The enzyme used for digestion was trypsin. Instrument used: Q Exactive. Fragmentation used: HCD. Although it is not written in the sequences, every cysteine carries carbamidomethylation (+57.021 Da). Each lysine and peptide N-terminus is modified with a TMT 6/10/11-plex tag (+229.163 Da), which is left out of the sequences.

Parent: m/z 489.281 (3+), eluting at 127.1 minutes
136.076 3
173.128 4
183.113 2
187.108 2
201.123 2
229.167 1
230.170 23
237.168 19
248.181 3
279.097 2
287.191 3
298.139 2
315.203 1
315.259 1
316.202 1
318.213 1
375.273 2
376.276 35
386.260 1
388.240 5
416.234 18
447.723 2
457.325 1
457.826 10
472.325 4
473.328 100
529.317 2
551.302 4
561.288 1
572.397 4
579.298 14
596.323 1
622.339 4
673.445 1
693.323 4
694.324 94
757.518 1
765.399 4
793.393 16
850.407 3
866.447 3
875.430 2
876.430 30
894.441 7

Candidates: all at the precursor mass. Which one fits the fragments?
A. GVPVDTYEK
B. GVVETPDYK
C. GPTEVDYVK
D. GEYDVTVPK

D, peptide GEYDVTVPK. Ion matches (b and y): 3 for A, 3 for B, 2 for C and 11 for D.

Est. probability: 99%
Peak identities: 376.276 -> y1 | 473.328 -> y2 | 237.168 -> y2++ | 572.397 -> y3 | 673.445 -> y4 | 287.191 -> b1 | 416.234 -> b2 | 579.298 -> b3 | 694.324 -> b4 | 793.393 -> b5 | 894.441 -> b6 | 561.288 -> b3-H2O | 876.430 -> b6-H2O | 388.240 -> a2 | 551.302 -> a3 | 765.399 -> a5 | 866.447 -> a6 | 173.128 -> internal VT-CO | 183.113 -> internal VT-H2O | 201.123 -> internal VT | 279.097 -> internal YD | 136.076 -> immonium Y | 230.170 -> whole tag